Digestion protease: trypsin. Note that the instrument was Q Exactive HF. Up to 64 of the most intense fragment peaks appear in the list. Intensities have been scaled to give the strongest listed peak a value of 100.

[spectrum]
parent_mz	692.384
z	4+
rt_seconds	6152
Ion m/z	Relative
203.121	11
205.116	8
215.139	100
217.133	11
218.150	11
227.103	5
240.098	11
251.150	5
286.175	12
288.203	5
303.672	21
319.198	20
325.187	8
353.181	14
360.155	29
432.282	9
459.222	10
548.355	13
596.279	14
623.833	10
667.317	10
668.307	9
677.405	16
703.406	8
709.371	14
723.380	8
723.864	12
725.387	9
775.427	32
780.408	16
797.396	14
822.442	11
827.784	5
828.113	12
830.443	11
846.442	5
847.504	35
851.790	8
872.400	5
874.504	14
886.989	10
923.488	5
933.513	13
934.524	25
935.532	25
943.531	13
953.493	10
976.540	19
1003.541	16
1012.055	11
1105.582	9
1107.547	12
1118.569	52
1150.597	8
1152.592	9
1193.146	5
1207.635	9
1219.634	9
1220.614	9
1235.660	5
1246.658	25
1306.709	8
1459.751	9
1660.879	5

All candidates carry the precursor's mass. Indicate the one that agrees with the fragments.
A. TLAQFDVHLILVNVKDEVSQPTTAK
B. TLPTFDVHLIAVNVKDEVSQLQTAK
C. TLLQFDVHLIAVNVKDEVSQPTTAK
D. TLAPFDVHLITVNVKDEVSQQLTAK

Selected: D, TLAPFDVHLITVNVKDEVSQQLTAK. b and y ions matched: 5 for A, 10 for B, 3 for C and 17 for D.

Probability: 0.99
Fragment assignments: y2 +AK = 218.15, y3 +T = 319.20, y4 +L = 432.28, y7 +SQQ = 775.43, y8 +V = 874.50, y9 +E = 1003.54, y10 +D = 1118.57, y11 +K = 1246.66, y11++ = 623.83, y13 +NV = 1459.75, y15++ +TV = 830.44, y16++ +I = 886.99, y17++ +L = 943.53, y18++ +H = 1012.06, y22+++ = 827.78, b2 +TL = 215.14, b3 +A = 286.18, y17-H2O++ = 934.52, internal HL = 251.15, internal PFD = 360.16, internal PFDV = 459.22, internal PFDVH = 596.28, y22+++ 13C = 828.11